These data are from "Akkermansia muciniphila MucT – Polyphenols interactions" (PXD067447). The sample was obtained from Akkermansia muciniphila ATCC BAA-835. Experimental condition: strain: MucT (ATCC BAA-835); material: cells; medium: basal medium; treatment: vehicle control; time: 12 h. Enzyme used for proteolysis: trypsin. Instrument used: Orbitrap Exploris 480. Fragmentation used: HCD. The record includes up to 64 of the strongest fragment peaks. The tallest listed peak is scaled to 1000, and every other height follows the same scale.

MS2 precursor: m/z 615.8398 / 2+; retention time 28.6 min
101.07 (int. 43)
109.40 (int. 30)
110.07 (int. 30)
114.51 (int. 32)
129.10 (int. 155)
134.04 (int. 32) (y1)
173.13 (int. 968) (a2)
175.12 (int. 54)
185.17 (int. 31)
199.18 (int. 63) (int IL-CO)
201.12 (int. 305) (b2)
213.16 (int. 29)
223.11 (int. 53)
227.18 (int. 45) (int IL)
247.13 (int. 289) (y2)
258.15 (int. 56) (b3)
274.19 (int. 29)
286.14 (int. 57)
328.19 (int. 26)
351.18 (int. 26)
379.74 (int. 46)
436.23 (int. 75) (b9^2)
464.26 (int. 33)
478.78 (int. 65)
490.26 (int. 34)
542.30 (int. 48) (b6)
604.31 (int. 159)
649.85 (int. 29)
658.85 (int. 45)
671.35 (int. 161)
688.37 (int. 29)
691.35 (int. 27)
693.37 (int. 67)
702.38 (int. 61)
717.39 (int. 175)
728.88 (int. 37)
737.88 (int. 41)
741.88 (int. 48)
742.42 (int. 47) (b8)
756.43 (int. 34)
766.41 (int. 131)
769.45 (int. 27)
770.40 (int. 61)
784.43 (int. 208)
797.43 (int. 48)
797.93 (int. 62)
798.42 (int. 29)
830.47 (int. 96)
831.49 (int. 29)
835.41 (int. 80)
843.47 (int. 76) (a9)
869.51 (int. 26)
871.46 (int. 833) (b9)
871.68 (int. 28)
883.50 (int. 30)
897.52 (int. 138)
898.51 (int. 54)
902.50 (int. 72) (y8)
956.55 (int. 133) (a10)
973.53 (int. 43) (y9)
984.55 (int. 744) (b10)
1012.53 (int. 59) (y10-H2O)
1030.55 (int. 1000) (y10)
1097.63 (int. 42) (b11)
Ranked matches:
* TVGAGRISEILD, probability 99%
Modified residues: none
Molecular formula: C52H91N15O19
Mass error: +2.8 ppm
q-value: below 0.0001
Protein match: Elongation factor Tu (tuf, B2UQY9)
Residues: 383-394
Protein's organism: Akkermansia muciniphila
Order taken from the database: T1-V2, G5-R6, I7-S8
Likely interfering peptide: AAAHLPRVDAIGGSSAGVIINSEVR/4 at m/z 615.84, with y1 175.12, y2 274.19, b4 351.18, b5 464.26, y4 490.26, y5 604.31, y6 717.39, y7 830.47